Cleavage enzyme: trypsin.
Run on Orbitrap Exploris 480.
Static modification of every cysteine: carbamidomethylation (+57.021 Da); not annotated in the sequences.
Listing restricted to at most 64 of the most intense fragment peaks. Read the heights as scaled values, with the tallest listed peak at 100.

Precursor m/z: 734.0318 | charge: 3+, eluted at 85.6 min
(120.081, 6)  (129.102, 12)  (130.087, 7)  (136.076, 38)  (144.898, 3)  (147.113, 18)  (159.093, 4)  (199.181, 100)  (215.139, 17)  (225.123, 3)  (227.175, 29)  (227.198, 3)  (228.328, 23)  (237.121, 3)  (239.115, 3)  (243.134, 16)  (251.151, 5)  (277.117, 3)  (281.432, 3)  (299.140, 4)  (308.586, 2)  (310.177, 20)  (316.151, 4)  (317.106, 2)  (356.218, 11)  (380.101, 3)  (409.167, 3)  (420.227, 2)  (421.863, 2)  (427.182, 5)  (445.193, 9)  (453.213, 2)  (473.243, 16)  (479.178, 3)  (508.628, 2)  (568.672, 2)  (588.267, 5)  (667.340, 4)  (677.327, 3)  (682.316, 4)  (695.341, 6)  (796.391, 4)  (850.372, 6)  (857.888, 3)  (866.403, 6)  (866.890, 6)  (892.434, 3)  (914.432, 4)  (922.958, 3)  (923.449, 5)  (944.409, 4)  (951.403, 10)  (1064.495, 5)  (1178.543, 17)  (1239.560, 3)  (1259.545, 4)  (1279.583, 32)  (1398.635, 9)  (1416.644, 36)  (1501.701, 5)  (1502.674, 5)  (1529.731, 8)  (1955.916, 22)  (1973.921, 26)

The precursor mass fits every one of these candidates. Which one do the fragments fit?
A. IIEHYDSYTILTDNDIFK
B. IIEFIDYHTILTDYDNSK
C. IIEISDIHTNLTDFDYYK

Option: C; peptide: IIEISDIHTNLTDFDYYK. The matched b and y ions number 4 for A, 4 for B and 16 for C.

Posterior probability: 99%
Peaks accounted for: a2 = 199.181 | immonium Y = 136.076 | y11 = 1416.644 | y10 = 1279.583 | b2 = 227.175 | y16 = 1973.921 | y16-H2O = 1955.916 | y2 = 310.177 | y1 = 147.113 | LT internal = 215.139 | y9 = 1178.543 | IE internal = 243.134 | y3 = 473.243 | y1-H2O = 129.102 | b3 = 356.218 | y7 = 951.403 | EISD internal = 445.193 | y11-H2O = 1398.635 | y12 = 1529.731 | y1-NH3 = 130.087 | y14++ = 866.403 | immonium F = 120.081 | y6 = 850.372 | y8 = 1064.495 | y4 = 588.267 | IH internal = 251.151 | y15-NH3++ = 914.432 | ISD internal = 316.151 | y14-NH3++ = 857.888 | HT internal = 239.115 | y3++ = 237.121 | IE-H2O internal = 225.123 | TDFD internal = 479.178 | SDIH internal = 453.213